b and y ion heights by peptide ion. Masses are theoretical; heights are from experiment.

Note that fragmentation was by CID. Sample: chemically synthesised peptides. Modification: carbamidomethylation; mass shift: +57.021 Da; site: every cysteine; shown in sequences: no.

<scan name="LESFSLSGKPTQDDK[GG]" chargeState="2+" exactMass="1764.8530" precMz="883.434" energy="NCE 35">
<moz>261.156 330.166 376.183 473.235 477.234 491.210 501.746 545.262 564.266 601.804 619.268 638.333 645.320 677.350 695.846 718.854 720.316 753.360 762.370 764.383 817.369 821.404 826.892 945.464 949.499 1002.485 1046.552 1089.517 1147.599 1202.601 1275.658 1289.633 1390.685 1436.702 1505.712 1523.734</moz>
<height>0.08 0.04 0.15 0.05 0.03 0.13 0.03 0.03 0.05 0.09 0.04 0.03 0.05 0.08 0.01 0.08 0.05 0.15 0.32 0.07 1.00 0.04 0.52 0.10 0.28 0.44 0.02 0.65 0.08 0.16 0.16 0.17 0.19 0.02 0.22 0.04</height>
<assignment>"y1+" "b3+" "y2+" "y7++" "b4+" "y3+" "y8++" "y9++" "b5+" "y10++" "y4+" "b12++" "y11++" "b6+" "b13++" "y12++" "y5+" "b14++" "y13++" "b7+" "y6+" "b8+" "y14++" "y7+" "b9+" "y8+" "b10+" "y9+" "b11+" "y10+" "b12+" "y11+" "b13+" "y12+" "b14+" "y13+"</assignment>
</scan>

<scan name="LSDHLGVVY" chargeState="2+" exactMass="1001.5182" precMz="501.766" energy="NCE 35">
<moz>182.081 201.123 281.150 316.150 361.695 401.708 411.229 437.239 445.224 453.209 550.324 566.293 623.315 687.382 722.383 802.409 821.452 889.441</moz>
<height>0.44 0.07 0.18 0.03 0.01 0.01 0.22 0.04 0.02 0.05 0.04 0.06 0.02 0.04 0.28 0.25 1.00 0.15</height>
<assignment>"y1+" "b2+" "y2+" "b3+" "b7++" "y7++" "b8++" "y4+" "y8++" "b4+" "y5+" "b5+" "b6+" "y6+" "b7+" "y7+" "b8+" "y8+"</assignment>
</scan>

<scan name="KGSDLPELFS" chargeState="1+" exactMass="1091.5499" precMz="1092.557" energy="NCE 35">
<moz>388.183 501.267 592.298 598.320 705.382 727.362 840.446 964.462 987.515</moz>
<height>0.03 0.17 0.15 0.02 0.21 0.17 0.49 0.03 1.00</height>
<assignment>"b4+" "b5+" "y5+" "b6+" "y6+" "b7+" "b8+" "y9+" "b9+"</assignment>
</scan>

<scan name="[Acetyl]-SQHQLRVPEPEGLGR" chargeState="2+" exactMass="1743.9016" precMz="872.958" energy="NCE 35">
<moz>395.167 402.246 523.226 531.289 559.291 611.849 628.341 636.310 672.339 675.878 700.849 744.408 757.384 785.902 792.411 808.437 854.437 891.480 953.505 988.532 1117.575 1222.690 1343.670 1400.692 1513.776 1570.797</moz>
<height>0.05 0.30 0.14 0.01 0.02 0.06 0.88 0.08 0.01 0.02 0.04 0.06 0.05 0.02 0.21 0.03 0.54 0.13 0.17 0.02 1.00 0.01 0.35 0.02 0.02 0.06</height>
<assignment>"b3+" "y4+" "b4+" "y5+" "b9++" "y11++" "y6+" "b5+" "b11++" "y12++" "b12++" "y13++" "y7+" "b14++" "b6+" "y14++" "y8+" "b7+" "y9+" "b8+" "b9+" "y11+" "b11+" "b12+" "b13+" "b14+"</assignment>
</scan>